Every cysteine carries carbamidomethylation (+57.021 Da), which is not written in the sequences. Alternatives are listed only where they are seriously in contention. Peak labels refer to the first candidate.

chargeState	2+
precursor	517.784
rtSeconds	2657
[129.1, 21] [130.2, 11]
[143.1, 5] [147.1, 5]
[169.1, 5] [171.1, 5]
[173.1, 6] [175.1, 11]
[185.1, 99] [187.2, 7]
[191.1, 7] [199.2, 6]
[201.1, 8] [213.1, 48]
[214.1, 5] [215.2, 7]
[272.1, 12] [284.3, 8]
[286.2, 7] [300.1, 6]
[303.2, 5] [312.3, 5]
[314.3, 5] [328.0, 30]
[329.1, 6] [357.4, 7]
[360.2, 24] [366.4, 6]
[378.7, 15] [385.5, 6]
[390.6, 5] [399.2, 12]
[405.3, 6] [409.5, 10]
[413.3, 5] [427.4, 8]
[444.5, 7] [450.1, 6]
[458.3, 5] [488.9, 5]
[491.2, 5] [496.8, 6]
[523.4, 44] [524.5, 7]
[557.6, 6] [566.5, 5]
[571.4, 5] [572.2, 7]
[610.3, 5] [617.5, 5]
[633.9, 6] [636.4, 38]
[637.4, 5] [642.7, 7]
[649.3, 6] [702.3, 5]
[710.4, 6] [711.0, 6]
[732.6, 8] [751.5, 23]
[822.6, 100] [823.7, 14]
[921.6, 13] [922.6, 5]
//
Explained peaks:
y(8)+	822.6
a(2)+	185.1
b(2)+	213.1
y(5)+	523.4
y(6)+	636.4
y(4)+	360.2
y(7)+	751.5
y(8)+ iso1	823.7
y(9)+	921.6
b(4)+	399.2
y(1)+	175.1
b(7)+	732.6
b(3)+	284.3
y(3)-NH3+	286.2
y(2)-NH3+	215.2
y(5)+ iso1	524.5
y(6)+ iso1	637.4
y(3)+	303.2
y(9)+ iso1	922.6
Possible sequences:
  IVADIYGAGR (confidence 99%)
Mods: none; Matched intensity: 60%; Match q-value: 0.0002

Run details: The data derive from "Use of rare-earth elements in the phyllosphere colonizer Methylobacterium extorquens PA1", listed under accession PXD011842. Sample organism: Methylorubrum extorquens PA1. Sample details: strain: PA1; material: bacterial cells. Protein digestion was performed with trypsin. These are HCD spectra acquired on Orbitrap Fusion. MS2 resolution: low (0.5 m/z tolerance).